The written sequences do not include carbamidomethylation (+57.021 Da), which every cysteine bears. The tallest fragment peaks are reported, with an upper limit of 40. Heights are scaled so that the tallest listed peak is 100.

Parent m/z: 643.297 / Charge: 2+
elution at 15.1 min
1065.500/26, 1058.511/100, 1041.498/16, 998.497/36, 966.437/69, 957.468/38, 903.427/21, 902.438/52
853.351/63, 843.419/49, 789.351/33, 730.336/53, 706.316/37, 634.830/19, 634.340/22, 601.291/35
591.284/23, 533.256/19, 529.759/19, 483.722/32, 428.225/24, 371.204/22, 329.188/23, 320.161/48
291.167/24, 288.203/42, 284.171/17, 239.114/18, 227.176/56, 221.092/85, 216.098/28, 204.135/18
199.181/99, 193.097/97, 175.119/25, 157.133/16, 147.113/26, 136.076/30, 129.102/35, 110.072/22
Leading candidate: GYVLM[Oxidation]DYHSGK - 0.99
Chemical formula: C57H84N14O18S
Share of listed intensity explained: 50%
Bonds covered: 9 of 10
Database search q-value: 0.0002
Protein: serine-type D-Ala-D-Ala carboxypeptidase (VC_0947, Q9KTF5)
Residues: 41-51
Observed mass: 1284.579 Da
Annotation: 193.097 -> a2+ | 221.092 -> b2+ | 966.437 -> y8+ | 853.351 -> y7+ | 902.438 -> y8-CH4SO+ | 320.161 -> b3+ | 706.316 -> y6+ | 129.102 -> y1-H2O+ | 789.351 -> y7-CH4SO+ | 483.722 -> y8++ | 136.076 -> Y immonium | 1065.500 -> y9+ | 147.113 -> y1+ | 428.225 -> y4+ | 291.167 -> y3+ | 591.284 -> y5+ | 110.072 -> H immonium | 533.256 -> y9++ | 204.135 -> y2+

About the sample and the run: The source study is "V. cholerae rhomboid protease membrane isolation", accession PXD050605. Source organism: Vibrio cholerae O1 biovar El Tor str. N16961. Sample conditions: strain: N16961; material: membrane fraction; fraction: gel band 10. The digesting enzyme was trypsin. MS instrument: Orbitrap Fusion Lumos.